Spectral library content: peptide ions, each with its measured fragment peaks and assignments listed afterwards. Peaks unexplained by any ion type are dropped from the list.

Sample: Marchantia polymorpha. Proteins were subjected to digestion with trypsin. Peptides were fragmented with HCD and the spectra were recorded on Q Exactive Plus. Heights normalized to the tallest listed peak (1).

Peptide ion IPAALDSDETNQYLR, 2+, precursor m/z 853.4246
796.880 [1.00] "y14(2+)"
1240.542 [0.75] "y10"
353.218 [0.48] "b4"
240.134 [0.46] "internal-PAA"
1125.516 [0.40] "y9"
1353.626 [0.40] "y11"
1495.699 [0.36] "y13"
1424.664 [0.33] "y12"
325.223 [0.27] "a4"
211.144 [0.25] "b2"
169.097 [0.24] "internal-PA"
282.181 [0.19] "b3"
923.457 [0.18] "y7"
183.149 [0.18] "a2"
468.244 [0.16] "internal-PAALD"
1038.484 [0.15] "y8"
794.414 [0.13] "y6"
175.119 [0.13] "y1"
581.329 [0.10] "b6"
141.102 [0.10] "internal-PA-CO"
466.303 [0.09] "b5"
438.307 [0.09] "a5"
787.875 [0.09] "y14-H2O(2+)"
451.267 [0.07] "y3"
1592.751 [0.07] "y14"
844.421 [0.07] "precursor-H2O(2+)"
693.366 [0.06] "y5"
288.202 [0.06] "y2"
783.388 [0.04] "b8"
157.133 [0.03] "internal-AL-CO"
1222.536 [0.03] "y10-H2O"
136.076 [0.03] "Imm-Y"
579.327 [0.03] "y4"
277.155 [0.03] "internal-YL"
712.834 [0.03] "y12(2+)"
1223.510 [0.02] "y10-NH3"
249.158 [0.02] "internal-YL-CO"
185.127 [0.02] "internal-AL"
555.273 [0.02] "internal-PAALDS"
1336.596 [0.02] "y11-NH3"
1335.612 [0.02] "y11-H2O"
300.154 [0.02] "internal-ALD"
229.116 [0.02] "internal-LD"
677.319 [0.02] "y11(2+)"
1107.501 [0.02] "y9-H2O"
143.080 [0.02] "internal-AA"
264.168 [0.02] "b3-H2O"
Confidence: very strong

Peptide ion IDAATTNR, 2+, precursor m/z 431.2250
633.331 [1.00] "y6"
748.358 [1.00] "y7"
229.118 [0.65] "b2"
491.257 [0.49] "y4"
201.123 [0.43] "a2"
562.295 [0.37] "y5"
300.155 [0.19] "b3"
175.119 [0.16] "y1"
730.345 [0.16] "y7-H2O"
159.076 [0.14] "internal-DA-CO"
390.209 [0.12] "y3"
615.320 [0.06] "y6-H2O"
187.071 [0.06] "internal-DA"
731.339 [0.06] "y7-NH3"
158.093 [0.05] "y1-NH3"
308.164 [0.05] "y6-H2O(2+)"
272.135 [0.05] "y2-NH3"
616.308 [0.05] "y6-NH3"
203.102 [0.04] "internal-TT"
143.082 [0.04] "internal-AA"
373.184 [0.04] "y3-NH3"
185.092 [0.04] "internal-TT-H2O"
Confidence: very strong